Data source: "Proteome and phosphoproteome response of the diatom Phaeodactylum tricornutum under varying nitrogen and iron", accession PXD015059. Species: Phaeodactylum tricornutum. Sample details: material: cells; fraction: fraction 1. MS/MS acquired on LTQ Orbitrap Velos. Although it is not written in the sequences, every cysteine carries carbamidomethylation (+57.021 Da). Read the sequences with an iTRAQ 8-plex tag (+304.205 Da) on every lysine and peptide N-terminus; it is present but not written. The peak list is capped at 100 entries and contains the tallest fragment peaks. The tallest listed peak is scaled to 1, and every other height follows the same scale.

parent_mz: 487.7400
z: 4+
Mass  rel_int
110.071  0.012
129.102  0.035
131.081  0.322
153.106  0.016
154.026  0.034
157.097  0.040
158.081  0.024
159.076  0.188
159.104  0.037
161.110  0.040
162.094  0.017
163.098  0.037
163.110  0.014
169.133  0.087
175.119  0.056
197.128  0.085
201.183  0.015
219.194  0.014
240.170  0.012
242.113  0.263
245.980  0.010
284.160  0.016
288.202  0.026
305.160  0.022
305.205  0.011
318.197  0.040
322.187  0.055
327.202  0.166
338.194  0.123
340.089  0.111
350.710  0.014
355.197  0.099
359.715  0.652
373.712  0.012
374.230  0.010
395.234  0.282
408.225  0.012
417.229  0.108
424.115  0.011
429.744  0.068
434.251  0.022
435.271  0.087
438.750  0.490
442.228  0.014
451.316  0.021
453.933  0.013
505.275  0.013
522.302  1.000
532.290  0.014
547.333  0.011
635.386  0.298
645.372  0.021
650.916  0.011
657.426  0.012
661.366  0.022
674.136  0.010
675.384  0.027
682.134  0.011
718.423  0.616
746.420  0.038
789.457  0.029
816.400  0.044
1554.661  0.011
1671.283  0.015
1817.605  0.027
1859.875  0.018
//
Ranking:
- EP(ox)QGEDRT(ph)FLSIR | 0.60
- EP(ox)QGEDRTFLS(ph)IR | 0.35
- EP(ox)QGEDRT(ph)LFSIR | 0.05
Peak assignments, taking the likeliest candidate: 175.119 [y1]; 288.202 [y2]; 318.197 [y5²⁺]; 359.715 [y6-H3PO4²⁺]; 434.251 [b1]; 635.386 [y5]; 718.423 [y6-H3PO4]; 816.400 [y6]